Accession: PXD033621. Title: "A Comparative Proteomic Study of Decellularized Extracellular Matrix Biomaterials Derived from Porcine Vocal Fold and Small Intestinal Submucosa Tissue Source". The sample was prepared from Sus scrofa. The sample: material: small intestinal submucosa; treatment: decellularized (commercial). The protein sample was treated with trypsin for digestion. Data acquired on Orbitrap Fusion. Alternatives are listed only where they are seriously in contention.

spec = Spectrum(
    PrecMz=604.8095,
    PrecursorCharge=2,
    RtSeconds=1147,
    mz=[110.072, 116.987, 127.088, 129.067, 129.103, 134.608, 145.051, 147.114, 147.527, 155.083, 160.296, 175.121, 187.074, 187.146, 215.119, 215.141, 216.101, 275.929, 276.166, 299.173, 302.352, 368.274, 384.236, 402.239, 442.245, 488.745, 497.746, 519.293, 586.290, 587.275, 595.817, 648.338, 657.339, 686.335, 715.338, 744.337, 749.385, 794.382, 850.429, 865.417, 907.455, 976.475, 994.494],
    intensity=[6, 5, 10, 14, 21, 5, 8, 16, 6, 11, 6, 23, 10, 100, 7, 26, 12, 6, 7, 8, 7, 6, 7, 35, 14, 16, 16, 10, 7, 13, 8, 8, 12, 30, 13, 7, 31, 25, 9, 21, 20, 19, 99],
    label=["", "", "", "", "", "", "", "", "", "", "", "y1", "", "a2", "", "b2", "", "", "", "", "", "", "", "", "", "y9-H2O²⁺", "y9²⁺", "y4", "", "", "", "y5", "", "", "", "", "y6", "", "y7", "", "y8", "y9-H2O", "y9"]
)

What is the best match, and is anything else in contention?
#1 TLSGTTEESKR (99%)

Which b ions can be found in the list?
b2.

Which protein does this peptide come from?
Collagen alpha-3(VI) chain (A0A8D1U6R9), residues 328 to 338; number of other genes with the same peptide: 45.

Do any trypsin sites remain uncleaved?
1 skipped, after K10.